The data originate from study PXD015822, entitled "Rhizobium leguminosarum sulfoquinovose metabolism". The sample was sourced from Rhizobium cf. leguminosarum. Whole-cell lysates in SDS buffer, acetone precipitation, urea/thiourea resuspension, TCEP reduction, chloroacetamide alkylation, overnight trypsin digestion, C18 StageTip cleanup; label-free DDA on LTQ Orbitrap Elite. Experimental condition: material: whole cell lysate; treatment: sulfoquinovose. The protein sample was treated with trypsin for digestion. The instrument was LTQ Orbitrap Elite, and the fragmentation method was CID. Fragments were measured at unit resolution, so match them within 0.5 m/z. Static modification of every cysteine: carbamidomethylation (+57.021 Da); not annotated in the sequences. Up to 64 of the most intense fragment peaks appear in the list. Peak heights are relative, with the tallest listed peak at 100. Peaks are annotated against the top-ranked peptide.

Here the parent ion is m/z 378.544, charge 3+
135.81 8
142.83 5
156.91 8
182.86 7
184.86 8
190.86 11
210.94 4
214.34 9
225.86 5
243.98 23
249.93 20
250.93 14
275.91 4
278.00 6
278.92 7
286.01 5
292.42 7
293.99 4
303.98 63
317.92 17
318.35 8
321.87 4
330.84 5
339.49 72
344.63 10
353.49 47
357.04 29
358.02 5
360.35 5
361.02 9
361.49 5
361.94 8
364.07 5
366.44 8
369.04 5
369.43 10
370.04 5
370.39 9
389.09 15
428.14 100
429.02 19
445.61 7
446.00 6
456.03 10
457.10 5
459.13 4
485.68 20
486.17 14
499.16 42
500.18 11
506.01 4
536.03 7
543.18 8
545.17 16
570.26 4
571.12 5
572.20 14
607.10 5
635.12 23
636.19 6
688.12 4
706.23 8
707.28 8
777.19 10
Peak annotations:
y2+ 243.98
y3+ 357.04
y4+ 428.14
y5+ 499.16
y5++ 249.93
y7++ 364.07
y9++ 486.17
b2+ 278.92
b4+ 536.03
b5+ 635.12
b5++ 317.92
b6+ 706.23
b6++ 353.49
b7+ 777.19
b8++ 445.61
b6-H2O++ 344.63
b7++ or b3-H2O+ 389.09
y3+ iso1 358.02
y4+ iso1 429.02
y5+ iso1 500.18
b5+ iso1 636.19
Best match: YDKEVAALPK (0.99)
Modified residues: none
Formula: C52H84N12O16
Bond coverage: 8 of 9
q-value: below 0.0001
Neutral mass: 1132.610 Da